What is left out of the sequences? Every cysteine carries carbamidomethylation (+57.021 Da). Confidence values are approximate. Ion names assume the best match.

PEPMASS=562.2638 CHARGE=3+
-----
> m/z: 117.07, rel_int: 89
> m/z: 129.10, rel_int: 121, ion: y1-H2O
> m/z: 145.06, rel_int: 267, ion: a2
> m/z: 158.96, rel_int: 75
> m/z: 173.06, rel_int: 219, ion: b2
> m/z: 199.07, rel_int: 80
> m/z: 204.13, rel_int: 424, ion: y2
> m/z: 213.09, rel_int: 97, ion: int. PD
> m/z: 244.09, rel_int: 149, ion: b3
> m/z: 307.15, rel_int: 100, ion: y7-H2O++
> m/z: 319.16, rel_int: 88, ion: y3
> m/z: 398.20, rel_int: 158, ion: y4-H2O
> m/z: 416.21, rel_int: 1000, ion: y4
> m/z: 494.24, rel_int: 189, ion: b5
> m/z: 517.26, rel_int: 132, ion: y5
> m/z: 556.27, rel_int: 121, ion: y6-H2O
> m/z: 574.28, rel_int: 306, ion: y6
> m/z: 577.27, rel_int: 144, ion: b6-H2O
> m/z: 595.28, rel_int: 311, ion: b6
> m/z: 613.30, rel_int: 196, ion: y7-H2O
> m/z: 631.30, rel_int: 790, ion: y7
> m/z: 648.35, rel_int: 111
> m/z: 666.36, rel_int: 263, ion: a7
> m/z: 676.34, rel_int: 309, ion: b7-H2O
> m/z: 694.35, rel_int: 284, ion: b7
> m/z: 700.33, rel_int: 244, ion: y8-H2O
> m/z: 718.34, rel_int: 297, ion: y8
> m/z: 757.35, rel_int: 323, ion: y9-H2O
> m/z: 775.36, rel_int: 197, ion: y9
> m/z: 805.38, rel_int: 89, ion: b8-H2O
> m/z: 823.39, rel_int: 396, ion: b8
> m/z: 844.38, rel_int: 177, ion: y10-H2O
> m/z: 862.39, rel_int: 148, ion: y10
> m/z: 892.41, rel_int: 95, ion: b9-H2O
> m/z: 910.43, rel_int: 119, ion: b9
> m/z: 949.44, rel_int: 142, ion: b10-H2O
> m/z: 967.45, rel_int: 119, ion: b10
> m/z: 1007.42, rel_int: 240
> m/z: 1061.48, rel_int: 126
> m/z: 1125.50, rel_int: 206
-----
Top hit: DGALHTVESGSGGTPDGK (0.99)
Mods: none
Formula: C68H109N21O29
Precursor mass error: -0.3 ppm
Bond coverage: 14 of 17
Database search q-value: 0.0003
Source protein: Putative Copper binding protein, plastocyanin/azurin family (NVIE_014370, A0A060HJH3)
Position in protein: 66-83
Taxon: Nitrososphaera viennensis

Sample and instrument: Taxon: Nitrososphaera viennensis EN76. The sample: strain: EN76; material: membrane fraction; medium: freshwater medium with ammonium chloride and pyruvate; setting: continuous bioreactor culture; extract: n-dodecyl-beta-D-maltoside solubilised membrane proteins, gel bands. The protease here was trypsin. The instrument was Q Exactive HF. Processing: isotope clusters collapsed and converted to charge 1; other peaks left as measured.